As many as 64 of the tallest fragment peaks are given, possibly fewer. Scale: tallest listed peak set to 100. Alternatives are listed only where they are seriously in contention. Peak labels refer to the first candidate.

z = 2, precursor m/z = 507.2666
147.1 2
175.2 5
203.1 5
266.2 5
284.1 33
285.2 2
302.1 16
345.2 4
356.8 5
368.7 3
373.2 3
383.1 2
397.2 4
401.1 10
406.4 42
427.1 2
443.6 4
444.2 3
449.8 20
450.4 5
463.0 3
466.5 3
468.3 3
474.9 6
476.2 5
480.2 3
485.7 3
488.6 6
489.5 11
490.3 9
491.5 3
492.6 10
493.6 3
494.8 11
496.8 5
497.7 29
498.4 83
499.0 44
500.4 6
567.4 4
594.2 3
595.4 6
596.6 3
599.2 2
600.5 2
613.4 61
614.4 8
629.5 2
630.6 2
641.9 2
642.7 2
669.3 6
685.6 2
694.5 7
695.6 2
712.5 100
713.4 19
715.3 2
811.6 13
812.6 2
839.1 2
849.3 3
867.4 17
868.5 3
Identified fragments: y1 147.1, a2 175.2, b2 203.1, y2-H2O 266.2, y2 284.1, b3 302.1, y3 397.2, b4 401.1, y7^2 406.4, y8^2 449.8, y4-H2O 480.2, y5-H2O 595.4, y5-H2O iso1 596.6, b6-H2O 599.2, y5 613.4, y5 iso1 614.4, y6-H2O 694.5, y6-H2O iso1 695.6, y6 712.5, y6 iso1 713.4, y7 811.6, y7 iso1 812.6, b8-H2O 849.3, b8 867.4, b8 iso1 868.5
Peptide candidates:
  DSVVDTIHK (0.99)
Theoretical neutral mass: 1012.5189 Da | Error: -0.3 ppm | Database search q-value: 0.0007 | Observed mass: 1012.519 Da | Order not shown by the fragments: D5-T6

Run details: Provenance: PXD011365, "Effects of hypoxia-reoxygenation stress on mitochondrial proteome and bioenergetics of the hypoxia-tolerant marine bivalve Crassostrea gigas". Sample origin: Magallana gigas. Sample conditions: material: gill mitochondria. The digestion used trypsin. The fragments were produced by CID. Low-resolution MS/MS; allow 0.5 m/z on fragment masses.